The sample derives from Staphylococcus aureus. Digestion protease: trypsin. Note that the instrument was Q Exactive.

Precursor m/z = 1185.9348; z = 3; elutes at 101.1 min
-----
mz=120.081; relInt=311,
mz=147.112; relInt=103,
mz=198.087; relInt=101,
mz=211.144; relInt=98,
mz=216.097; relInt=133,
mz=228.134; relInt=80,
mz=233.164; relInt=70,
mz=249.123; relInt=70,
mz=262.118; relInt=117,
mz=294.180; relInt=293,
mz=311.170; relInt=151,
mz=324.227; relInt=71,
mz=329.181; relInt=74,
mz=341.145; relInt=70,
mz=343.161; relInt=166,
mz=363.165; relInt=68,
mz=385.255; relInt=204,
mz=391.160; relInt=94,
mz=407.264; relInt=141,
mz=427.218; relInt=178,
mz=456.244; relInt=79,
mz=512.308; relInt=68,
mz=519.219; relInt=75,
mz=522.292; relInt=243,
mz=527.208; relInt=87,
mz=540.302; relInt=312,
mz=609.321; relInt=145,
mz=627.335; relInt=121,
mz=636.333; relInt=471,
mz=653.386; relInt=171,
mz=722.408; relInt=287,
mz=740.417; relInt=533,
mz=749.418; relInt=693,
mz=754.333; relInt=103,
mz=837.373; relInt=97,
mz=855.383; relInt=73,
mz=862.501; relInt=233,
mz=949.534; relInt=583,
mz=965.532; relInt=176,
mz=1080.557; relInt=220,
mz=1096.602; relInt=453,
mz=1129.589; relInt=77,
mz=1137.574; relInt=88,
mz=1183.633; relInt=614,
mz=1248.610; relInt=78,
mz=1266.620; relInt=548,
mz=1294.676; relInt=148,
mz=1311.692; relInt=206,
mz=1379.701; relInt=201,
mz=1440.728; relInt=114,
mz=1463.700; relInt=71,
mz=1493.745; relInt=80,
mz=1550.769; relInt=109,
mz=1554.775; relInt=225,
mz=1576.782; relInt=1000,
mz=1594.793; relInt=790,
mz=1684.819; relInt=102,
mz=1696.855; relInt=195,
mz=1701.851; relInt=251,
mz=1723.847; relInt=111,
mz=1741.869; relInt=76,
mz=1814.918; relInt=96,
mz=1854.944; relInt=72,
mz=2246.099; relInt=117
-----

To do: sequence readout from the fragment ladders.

For precursor m/z 1185.9348 and charge 3+: neutral mass 3554.783 Da.

Take water plus a proton (19.018) as the start and read the y series from the C-terminus:
y1 147.112: +128.094 = K
y2 294.180: +147.068 = F
y3 407.264: +113.084 = L/I
y4 522.292: +115.028 = D
y5 636.333: +114.041 = N
y6 749.418: +113.085 = L/I
y7 862.501: +113.083 = L/I
y8 949.534: +87.033 = S
y9 1096.602: +147.068 = F
y10 1183.633: +87.031 = S
y11 1311.692: +128.059 = Q
y12 1440.728: +129.036 = E
y13 1554.775: +114.047 = N
y14 1701.851: +147.076 = F
y15 1814.918: +113.067 = L/I
Step from the last y ion to MH+: 1740.87 = an open gap

The b ions, taken from the N-terminus, build up from a proton (1.007):
b2 211.144: +210.137 = a gap consistent with L/I + P
b3 324.227: +113.083 = L/I
b5 540.302: +216.075 = a gap consistent with C + L/I, or D + T, or E + S
b6 653.386: +113.084 = L/I
b7 740.417: +87.031 = S
b9 965.532: +225.115 = a gap consistent with P + Q
b10 1080.557: +115.025 = D
b11 1137.574: +57.017 = G
b12 1266.620: +129.046 = E
b13 1379.701: +113.081 = L/I
b14 1493.745: +114.044 = N
b15 1594.793: +101.048 = T
b16 1741.869: +147.076 = F
b17 1854.944: +113.075 = L/I

So far the sequence reads (210.137 Da)L(216.075 Da)LS(225.115 Da)DGELNTFLFNEQSFSLLNDLFK, with masses in place of the unread parts. Leu and Ile weigh the same, so both are written L.

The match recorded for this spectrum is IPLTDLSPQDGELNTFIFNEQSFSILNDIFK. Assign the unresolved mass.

210.137 = IP (calculated 210.137)
216.075 = TD (calculated 216.075)
225.115 = PQ (calculated 225.111)
Total: 3554.782 Da calculated, 3554.783 Da from the precursor.

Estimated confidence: 90%
Other contenders: PILTDLSPQDGELNTFIFNEQSFSILNDIFK (prob. 5%)
Fragment ions, taking the likeliest candidate: 120.081 = imm(F), 147.112 = y1, 198.087 = int(NT-18), 211.144 = b2, 216.097 = int(NT), 228.134 = int(LN), 249.123 = int(TF), 262.118 = int(FN), 294.180 = y2, 311.170 = int(LNT-18), 324.227 = b3, 329.181 = int(LNT), 341.145 = int(PQD), 343.161 = int(LND), 363.165 = int(NTF), 391.160 = int(FNE), 407.264 = y3, 427.218 = int(PLTD), 456.244 = int(ILND), 512.308 = a5, 519.219 = int(FNEQ), 522.292 = y4, 527.208 = int(PQDGE), 540.302 = b5, 627.335 = int(PLTDLS), 636.333 = y5, 653.386 = b6, 722.408 = b7-18, 740.417 = b7, 749.418 = y6, 862.501 = y7, 949.534 = y8, 965.532 = b9, 1080.557 = b10, 1096.602 = y9, 1137.574 = b11, 1183.633 = y10, 1248.610 = b12-18, 1266.620 = b12, 1294.676 = y11-17, 1311.692 = y11, 1379.701 = b13, 1440.728 = y12, 1493.745 = b14, 1554.775 = y13, 1576.782 = b15-18, 1594.793 = b15, 1684.819 = y14-17, 1701.851 = y14, 1723.847 = b16-18, 1741.869 = b16, 1814.918 = y15, 1854.944 = b17